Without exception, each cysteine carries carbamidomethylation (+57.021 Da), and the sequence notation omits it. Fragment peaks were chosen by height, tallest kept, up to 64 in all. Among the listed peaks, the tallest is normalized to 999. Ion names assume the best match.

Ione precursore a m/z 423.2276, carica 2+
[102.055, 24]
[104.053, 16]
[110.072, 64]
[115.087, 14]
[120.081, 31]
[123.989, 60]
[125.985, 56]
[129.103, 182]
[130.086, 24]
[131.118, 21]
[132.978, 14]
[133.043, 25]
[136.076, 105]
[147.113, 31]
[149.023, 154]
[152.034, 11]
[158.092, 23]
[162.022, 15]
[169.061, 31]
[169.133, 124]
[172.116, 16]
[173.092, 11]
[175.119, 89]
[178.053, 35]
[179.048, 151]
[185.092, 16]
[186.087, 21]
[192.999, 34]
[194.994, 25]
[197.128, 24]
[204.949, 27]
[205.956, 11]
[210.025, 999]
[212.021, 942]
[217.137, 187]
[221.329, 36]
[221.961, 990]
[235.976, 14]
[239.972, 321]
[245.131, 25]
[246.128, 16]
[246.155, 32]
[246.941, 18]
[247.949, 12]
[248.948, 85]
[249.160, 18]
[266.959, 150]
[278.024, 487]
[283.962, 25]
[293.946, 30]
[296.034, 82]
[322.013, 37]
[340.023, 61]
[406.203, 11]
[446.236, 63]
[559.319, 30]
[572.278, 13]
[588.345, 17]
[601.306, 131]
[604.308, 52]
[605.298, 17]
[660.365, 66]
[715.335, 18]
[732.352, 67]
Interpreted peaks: 175.12 y1, 246.16 y2, 446.24 y4, 559.32 y5, 660.37 y6, 186.09 b2, 169.06 b2-NH3, 158.09 a2, 102.06 imm E
Proposed peptide: GQTLAEAR (90%)
Molecular formula: C34H60N12O13; Calculated mass: 844.4403 Da; Error: +0.4 ppm; Explained intensity: 6%; Bonds covered: 5 of 7; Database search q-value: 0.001; Stretches of unproven order: G1-Q2, A5-E6

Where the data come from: The enzyme used for digestion was trypsin. The data come from Orbitrap Fusion. Charge deconvolution was applied to those fragments whose charge was readable.